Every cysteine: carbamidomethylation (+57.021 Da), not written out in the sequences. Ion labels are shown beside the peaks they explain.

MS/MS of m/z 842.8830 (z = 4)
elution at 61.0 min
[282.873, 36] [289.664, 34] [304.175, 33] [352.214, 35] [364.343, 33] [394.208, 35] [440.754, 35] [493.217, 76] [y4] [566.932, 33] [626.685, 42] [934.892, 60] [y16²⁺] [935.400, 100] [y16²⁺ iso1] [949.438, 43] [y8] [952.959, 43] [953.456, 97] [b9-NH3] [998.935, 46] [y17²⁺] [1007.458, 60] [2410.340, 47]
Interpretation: VADTRGLEQDSTVQAEVCDCKGEEVVCTGR
Reliability: 60%
Neutral mass: 3367.503 Da

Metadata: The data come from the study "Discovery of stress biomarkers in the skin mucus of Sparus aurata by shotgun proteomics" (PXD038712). The sample is from Sparus aurata. Sample conditions: material: skin mucus; treatment: hypoxia. enzyme=trypsin. MS/MS acquired on Q Exactive.